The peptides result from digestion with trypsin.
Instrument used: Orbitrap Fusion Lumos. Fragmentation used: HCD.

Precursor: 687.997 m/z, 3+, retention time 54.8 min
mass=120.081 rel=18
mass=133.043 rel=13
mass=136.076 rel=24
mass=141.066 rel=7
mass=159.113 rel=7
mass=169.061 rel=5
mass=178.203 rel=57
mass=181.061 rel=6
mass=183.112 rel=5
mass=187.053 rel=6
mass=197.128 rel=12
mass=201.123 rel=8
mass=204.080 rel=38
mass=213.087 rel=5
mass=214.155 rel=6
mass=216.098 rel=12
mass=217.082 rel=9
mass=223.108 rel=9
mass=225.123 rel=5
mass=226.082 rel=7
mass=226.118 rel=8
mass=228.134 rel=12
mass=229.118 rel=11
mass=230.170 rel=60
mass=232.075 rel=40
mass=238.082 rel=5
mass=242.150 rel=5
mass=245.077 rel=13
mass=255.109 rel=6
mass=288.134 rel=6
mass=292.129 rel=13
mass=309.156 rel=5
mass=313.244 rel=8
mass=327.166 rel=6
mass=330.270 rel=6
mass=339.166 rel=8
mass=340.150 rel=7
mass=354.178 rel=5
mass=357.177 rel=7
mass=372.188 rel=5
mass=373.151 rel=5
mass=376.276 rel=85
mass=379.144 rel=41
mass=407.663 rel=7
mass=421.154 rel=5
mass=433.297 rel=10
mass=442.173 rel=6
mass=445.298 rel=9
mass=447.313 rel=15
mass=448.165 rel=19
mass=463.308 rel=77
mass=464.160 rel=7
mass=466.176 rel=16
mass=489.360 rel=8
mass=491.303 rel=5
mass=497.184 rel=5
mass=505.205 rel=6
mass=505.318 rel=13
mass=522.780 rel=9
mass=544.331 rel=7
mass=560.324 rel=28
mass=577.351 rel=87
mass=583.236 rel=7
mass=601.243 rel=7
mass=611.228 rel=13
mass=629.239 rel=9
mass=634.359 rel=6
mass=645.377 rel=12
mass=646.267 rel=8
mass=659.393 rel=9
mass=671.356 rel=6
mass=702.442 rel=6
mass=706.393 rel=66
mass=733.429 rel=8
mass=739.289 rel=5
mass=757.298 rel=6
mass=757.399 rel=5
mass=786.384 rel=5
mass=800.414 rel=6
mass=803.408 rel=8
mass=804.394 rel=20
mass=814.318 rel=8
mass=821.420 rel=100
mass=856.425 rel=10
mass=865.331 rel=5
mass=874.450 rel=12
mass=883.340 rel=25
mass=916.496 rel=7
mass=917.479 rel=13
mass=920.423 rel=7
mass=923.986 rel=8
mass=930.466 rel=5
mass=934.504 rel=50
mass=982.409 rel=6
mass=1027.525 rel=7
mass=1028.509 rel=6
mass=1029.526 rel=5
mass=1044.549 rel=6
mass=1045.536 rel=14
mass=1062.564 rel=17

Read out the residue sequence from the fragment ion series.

The 3+ precursor at m/z 687.997 corresponds to a neutral mass of 2060.969 Da.

For the y series, read from the C-terminus and start from water plus a proton (19.018):
y1 376.276: +357.258 = K(+229.16)
y2 463.308: +87.032 = S
y3 577.351: +114.043 = N
y4 706.393: +129.042 = E
y5 821.420: +115.027 = D
y6 934.504: +113.084 = L/I
y7 1062.564: +128.060 = Q
End of the y ladder to MH+: 999.41 = an unread stretch

b ladder (N-terminus first), start = proton (1.007):
b2 232.075: +231.068 = possibly A + C(+57.02) (order not shown)
b3 379.144: +147.069 = F
b4 466.176: +87.032 = S
b5 629.239: +163.063 = Y
b6 757.298: +128.059 = Q
b7 814.318: +57.020 = G

Joining the ladders at b 814.318 and y 1062.564: 186.10 = possibly S + V (order not shown)

From these steps alone: {231.068}FSYQG{186.10}QLDENSK[TMT6plex]. L = Leu or Ile.

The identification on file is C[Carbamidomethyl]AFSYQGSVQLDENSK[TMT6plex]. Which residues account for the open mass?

231.068 Da is C[Carbamidomethyl]A, whose residues add up to 231.068.
186.10 Da is SV, whose residues add up to 186.100.
Total: 2060.968 Da calculated, 2060.969 Da from the precursor.

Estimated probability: 99%
Fragment annotation:
821.42: y(5)
577.35: y(3)
376.28: y(1)
463.31: y(2)
706.39: y(4)
230.17: whole tag
934.50: y(6)
379.14: b(3)
232.08: b(2)
204.08: a(2)
560.32: y(3)-NH3
883.34: b(8)-H2O
136.08: imm Y
804.39: y(5)-NH3
448.17: b(4)-H2O
120.08: imm F
1062.56: y(7)
466.18: b(4)
1045.54: y(7)-NH3
917.48: y(6)-NH3
245.08: internal DE
611.23: b(5)-H2O
292.13: internal YQ
133.04: a(1)
228.13: internal VQ
229.12: internal LD
629.24: b(5)
445.30: y(2)-H2O
522.78: y(7)-H2O 2+
217.08: internal DE-CO
201.12: internal LD-CO
814.32: b(7)
803.41: y(5)-H2O
357.18: internal QLD
601.24: a(5)
916.50: y(6)-H2O
1044.55: y(7)-H2O
982.41: b(9)-H2O
214.16: internal QL-CO
757.30: b(6)
372.19: internal QGSV
242.15: internal QL
739.29: b(6)-H2O